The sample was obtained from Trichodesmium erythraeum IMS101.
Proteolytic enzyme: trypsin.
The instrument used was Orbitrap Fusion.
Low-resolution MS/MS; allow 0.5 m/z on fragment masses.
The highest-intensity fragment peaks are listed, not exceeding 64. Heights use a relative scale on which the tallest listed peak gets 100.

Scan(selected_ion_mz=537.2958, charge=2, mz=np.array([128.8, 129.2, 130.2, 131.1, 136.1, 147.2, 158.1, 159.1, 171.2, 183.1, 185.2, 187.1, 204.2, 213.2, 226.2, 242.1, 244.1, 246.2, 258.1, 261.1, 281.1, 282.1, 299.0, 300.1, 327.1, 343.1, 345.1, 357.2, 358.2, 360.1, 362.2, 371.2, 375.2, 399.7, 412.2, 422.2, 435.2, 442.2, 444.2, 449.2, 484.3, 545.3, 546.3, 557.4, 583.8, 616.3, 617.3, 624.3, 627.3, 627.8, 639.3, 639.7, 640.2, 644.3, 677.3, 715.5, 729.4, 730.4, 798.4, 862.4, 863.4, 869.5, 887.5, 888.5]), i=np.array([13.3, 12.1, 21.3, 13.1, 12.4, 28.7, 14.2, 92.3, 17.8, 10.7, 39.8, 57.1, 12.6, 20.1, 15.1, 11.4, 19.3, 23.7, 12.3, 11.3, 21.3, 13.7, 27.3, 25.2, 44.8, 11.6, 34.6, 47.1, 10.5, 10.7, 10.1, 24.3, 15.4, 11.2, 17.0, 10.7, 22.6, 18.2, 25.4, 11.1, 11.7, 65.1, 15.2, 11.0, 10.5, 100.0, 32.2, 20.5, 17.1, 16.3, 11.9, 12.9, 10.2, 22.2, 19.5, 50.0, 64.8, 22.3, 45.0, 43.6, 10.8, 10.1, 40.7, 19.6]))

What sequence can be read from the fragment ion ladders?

At charge 2+, a precursor m/z of 537.2958 gives a neutral mass of 1072.577 Da.

y ladder, starting at 19.018 for water plus a proton, read from the C-terminus:
y1 147.2: +128.2 = K/Q
y2 246.2: +99.0 = V
y3 375.2: +129.0 = E
y5 545.3: +170.1 = possibly A + V, or G + L/I (order not shown)
y6 616.3: +71.0 = A
y7 729.4: +113.1 = L/I
y9 887.5: +158.1 = possibly A + S, or G + T (order not shown)
MH+ minus the last y ion: 186.1 = possibly W, or A + D, or E + G, or S + V (order not shown)

b series (read from the N-terminus; start 1.007, a proton):
b ion 187.1: +186.1 = possibly W, or A + D, or E + G, or S + V (order not shown)
b ion 244.1: +57.0 = G
b ion 345.1: +101.0 = T

Putting the steps together: [186.1]GTLA[170.1]EV(K/Q). This is not a full sequence. I and L are not distinguished.

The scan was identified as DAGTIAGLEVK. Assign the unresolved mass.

The gap of 186.1 is DA, calculated 186.064.
The gap of 170.1 is GL, calculated 170.106.
The peptide's calculated mass is 1072.576 Da.

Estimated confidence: 99%
Explained peaks:
147.2,y1
246.2,y2
375.2,y3
545.3,y5
616.3,y6
729.4,y7
887.5,y9
444.2,y9^2+
187.1,b2
244.1,b3
345.1,b4
357.2,y3-H2O
869.5,y9-H2O
226.2,b3-H2O
327.1,b4-H2O
159.1,a2
546.3,y5 isotope
617.3,y6 isotope
730.4,y7 isotope
888.5,y9 isotope